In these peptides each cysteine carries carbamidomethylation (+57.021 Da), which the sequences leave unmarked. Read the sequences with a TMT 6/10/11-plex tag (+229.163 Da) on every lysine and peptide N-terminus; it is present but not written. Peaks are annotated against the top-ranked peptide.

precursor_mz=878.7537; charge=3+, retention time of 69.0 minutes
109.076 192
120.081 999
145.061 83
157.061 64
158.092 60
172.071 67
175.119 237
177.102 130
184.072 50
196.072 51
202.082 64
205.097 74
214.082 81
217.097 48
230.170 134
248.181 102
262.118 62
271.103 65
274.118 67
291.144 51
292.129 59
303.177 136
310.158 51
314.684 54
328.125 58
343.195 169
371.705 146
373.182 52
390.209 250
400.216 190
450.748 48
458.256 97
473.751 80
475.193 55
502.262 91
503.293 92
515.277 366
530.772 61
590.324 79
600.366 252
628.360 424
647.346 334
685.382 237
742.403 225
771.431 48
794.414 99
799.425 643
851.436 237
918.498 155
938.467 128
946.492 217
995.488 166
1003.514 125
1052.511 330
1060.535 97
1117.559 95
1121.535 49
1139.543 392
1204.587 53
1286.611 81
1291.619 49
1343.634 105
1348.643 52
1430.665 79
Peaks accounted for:
175.12 → y1 +R
303.18 → y3 +GA
390.21 → y4 +S
503.29 → y5 +I
590.32 → y6 +S
647.35 → y7 +G
794.41 → y8 +F
851.44 → y9 +G
938.47 → y10 +S
995.49 → y11 +G
1052.51 → y12 +G
1139.54 → y13 +S
1286.61 → y14 +F
1343.63 → y15 +G
1430.67 → y16 +S
458.26 → b4
515.28 → b5 +G
628.36 → b6 +I
685.38 → b7 +G
742.40 → b8 +G
799.43 → b9 +G
946.49 → b10 +F
1003.51 → b11 +G
1060.54 → b12 +G
1117.56 → b13 +G
1204.59 → b14 +S
1291.62 → b15 +S
1348.64 → b16 +G
158.09 → y1-17
373.18 → y4-17
1121.54 → y13-18
600.37 → a6
771.43 → a9
918.50 → a10
145.06 → int GS
172.07 → int GGG
177.10 → int GF-28
184.07 → int GGS-18
202.08 → int GGS
205.10 → int GF
262.12 → int GGF
274.12 → int SGF-18
292.13 → int SGF
120.08 → imm. F
230.17 → whole tag
Interpretation: GGGGGIGGGFGGGSSGFSGGSGFGSISGAR
Certainty: 0.99
PTMs: only the fixed ones; Calculated mass: 2633.2421 Da; Precursor mass error: -1.1 ppm; Intensity explained: 83%; Cleavages seen: 25 of 29; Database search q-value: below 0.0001; Observed mass: 2633.239 Da

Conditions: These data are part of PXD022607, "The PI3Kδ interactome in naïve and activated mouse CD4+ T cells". Sample from Mus musculus. Recorded for this sample: material: CD4+ T cell blasts; extract: streptavidin affinity purification; mixed: p110δ-AviTag vs control pull-down, unstimulated vs TCR-stimulated. Proteolysis was carried out with trypsin. The instrument in this experiment was Q Exactive Plus; ions were fragmented by HCD.